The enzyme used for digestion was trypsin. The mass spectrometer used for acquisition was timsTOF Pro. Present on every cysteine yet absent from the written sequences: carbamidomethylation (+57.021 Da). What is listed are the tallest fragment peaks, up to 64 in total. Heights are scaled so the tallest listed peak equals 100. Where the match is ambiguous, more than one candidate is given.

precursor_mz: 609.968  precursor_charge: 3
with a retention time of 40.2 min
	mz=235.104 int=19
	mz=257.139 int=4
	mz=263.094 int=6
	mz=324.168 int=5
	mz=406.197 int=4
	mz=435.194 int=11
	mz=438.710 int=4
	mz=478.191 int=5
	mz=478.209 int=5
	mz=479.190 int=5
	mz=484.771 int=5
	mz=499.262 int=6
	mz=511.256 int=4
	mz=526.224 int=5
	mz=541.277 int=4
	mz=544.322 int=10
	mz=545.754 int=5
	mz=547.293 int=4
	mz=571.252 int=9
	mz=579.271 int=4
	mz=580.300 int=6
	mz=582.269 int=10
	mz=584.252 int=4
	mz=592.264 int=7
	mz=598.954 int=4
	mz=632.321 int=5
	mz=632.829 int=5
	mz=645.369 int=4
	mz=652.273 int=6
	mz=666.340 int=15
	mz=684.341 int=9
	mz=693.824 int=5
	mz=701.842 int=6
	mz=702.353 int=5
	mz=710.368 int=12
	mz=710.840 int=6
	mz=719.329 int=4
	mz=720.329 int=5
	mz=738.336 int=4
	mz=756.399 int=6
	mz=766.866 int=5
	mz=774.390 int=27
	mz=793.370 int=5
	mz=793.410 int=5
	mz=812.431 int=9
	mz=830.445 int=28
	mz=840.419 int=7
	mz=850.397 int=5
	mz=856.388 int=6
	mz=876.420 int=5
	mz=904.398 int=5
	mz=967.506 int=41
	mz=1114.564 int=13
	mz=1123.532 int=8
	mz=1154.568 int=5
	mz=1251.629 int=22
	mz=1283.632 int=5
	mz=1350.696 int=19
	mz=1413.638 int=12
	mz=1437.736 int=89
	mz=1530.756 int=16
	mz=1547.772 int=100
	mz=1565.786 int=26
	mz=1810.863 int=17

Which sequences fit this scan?
1) DFQSVHFHGQTFLHK (confidence 0.99)

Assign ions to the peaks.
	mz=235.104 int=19 a2
	mz=257.139 int=4 unknown
	mz=263.094 int=6 unknown
	mz=324.168 int=5 unknown
	mz=406.197 int=4 unknown
	mz=435.194 int=11 unknown
	mz=438.710 int=4 unknown
	mz=478.191 int=5 b4
	mz=478.209 int=5 unknown
	mz=479.190 int=5 unknown
	mz=484.771 int=5 unknown
	mz=499.262 int=6 internal TFLH
	mz=511.256 int=4 unknown
	mz=526.224 int=5 unknown
	mz=541.277 int=4 unknown
	mz=544.322 int=10 y4
	mz=545.754 int=5 unknown
	mz=547.293 int=4 unknown
	mz=571.252 int=9 unknown
	mz=579.271 int=4 unknown
	mz=580.300 int=6 unknown
	mz=582.269 int=10 unknown
	mz=584.252 int=4 unknown
	mz=592.264 int=7 b10^2
	mz=598.954 int=4 unknown
	mz=632.321 int=5 unknown
	mz=632.829 int=5 unknown
	mz=645.369 int=4 y5
	mz=652.273 int=6 unknown
	mz=666.340 int=15 unknown
	mz=684.341 int=9 unknown
	mz=693.824 int=5 unknown
	mz=701.842 int=6 unknown
	mz=702.353 int=5 unknown
	mz=710.368 int=12 y12-H2O^2
	mz=710.840 int=6 unknown
	mz=719.329 int=4 unknown
	mz=720.329 int=5 unknown
	mz=738.336 int=4 unknown
	mz=756.399 int=6 y6-NH3
	mz=766.866 int=5 unknown
	mz=774.390 int=27 y13-H2O^2
	mz=793.370 int=5 unknown
	mz=793.410 int=5 unknown
	mz=812.431 int=9 y7-H2O
	mz=830.445 int=28 y7
	mz=840.419 int=7 unknown
	mz=850.397 int=5 unknown
	mz=856.388 int=6 unknown
	mz=876.420 int=5 unknown
	mz=904.398 int=5 unknown
	mz=967.506 int=41 y8
	mz=1114.564 int=13 y9
	mz=1123.532 int=8 unknown
	mz=1154.568 int=5 unknown
	mz=1251.629 int=22 y10
	mz=1283.632 int=5 unknown
	mz=1350.696 int=19 y11
	mz=1413.638 int=12 b12-H2O
	mz=1437.736 int=89 y12
	mz=1530.756 int=16 unknown
	mz=1547.772 int=100 y13-H2O
	mz=1565.786 int=26 y13
	mz=1810.863 int=17 unknown

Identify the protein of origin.
ferroxidase (A0A8C9YLB9, Sander lucioperca), residues 1487 to 1501; it is shared, with other genes numbering 6.

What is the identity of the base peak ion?
At m/z 1547.772: y13-H2O, corresponding to the last 13 residues (QSVHFHGQTFLHK), charge 1+ after loss of water.